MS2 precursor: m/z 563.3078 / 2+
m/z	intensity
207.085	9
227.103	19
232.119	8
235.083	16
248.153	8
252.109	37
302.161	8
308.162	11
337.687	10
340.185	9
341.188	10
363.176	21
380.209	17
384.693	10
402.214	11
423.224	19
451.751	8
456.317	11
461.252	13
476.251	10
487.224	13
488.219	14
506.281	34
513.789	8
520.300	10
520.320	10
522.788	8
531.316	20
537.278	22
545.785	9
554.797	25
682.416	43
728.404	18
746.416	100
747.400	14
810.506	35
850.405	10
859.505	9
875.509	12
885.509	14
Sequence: NHKPEIM[Oxidation]LK
ID confidence: 0.99
PTMs: oxidation on M7; Chemical formula: C49H84N14O14S; Calculated mass: 1124.6012 Da; Precursor error: -0.1 ppm; Intensity explained: 51%; Bonds covered: 4 of 8; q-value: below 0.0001; Protein match: Aspartate--tRNA(Asp/Asn) ligase (aspS, Q9A734)
Fragment annotation: internal-PE at 227.103, b2-NH3+ at 235.083, b2+ at 252.109, b3-NH3+ at 363.176, b3+ at 380.209, internal-PEIM[Oxidation] at 487.224, y8++ at 506.281, y4+ at 520.320, precursor-NH3++ at 554.797, y6-CH4SO+ at 682.416, y6-H2O+ at 728.404, y6+ at 746.416

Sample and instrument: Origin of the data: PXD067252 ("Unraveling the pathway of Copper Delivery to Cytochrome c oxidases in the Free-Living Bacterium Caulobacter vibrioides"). The sample under study is from Caulobacter vibrioides NA1000. Sample conditions: strain: NA1000; material: whole cells. Proteolysis was carried out with trypsin. For these measurements the instrument was timsTOF Pro.